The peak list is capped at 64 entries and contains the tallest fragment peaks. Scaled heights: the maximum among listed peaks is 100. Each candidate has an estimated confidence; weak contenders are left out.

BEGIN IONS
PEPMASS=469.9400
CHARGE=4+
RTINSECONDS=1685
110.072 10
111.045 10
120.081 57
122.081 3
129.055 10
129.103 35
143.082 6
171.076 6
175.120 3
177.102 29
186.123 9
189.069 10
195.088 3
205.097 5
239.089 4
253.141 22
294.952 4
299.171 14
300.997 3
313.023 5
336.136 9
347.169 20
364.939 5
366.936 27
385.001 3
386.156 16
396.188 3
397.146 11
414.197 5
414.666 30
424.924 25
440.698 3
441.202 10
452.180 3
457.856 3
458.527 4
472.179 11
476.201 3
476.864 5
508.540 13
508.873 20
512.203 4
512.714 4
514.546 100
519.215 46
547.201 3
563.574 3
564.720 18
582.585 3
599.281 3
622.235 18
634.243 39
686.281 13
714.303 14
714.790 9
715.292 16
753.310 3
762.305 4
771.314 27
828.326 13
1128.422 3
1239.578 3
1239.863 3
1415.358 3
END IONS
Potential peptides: {"M[+15.9949]GFPGKDGQDGHDGDRGD": "high, 85%"}
Modifications: oxidation on M1
Molecular formula: C74H109N25O31S
Error: -7.1 ppm
Explained intensity: 45%
Cleavages seen: 10 of 17
From protein: Complement C1q tumor necrosis factor-related protein 2 (C1QTNF2, Q9BXJ5)
Organism: Homo sapiens
Neutral mass: 1875.731 Da
Order not shown by the fragments: M1-P4, G8-Q9, G14-D15, R16-D18
Annotated peaks: {"y3+": 347.169, "y5+": 519.215, "y6+": 634.243, "y7++": 386.156, "y8+": 828.326, "y8++": 414.666, "y9++": 472.179, "y11+": 1128.422, "y11++": 564.720, "y12++": 622.235, "y13++": 686.281, "y13+++": 457.856, "y14++": 714.790, "y14+++": 476.864, "int GF-CO": 177.102, "int GK": 186.123, "int GH": 195.088, "int GF": 205.097, "imm. H": 110.072, "imm. F": 120.081, "y14++ 13C": 715.292}

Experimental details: This sample is of Homo sapiens origin. Fragmented using HCD.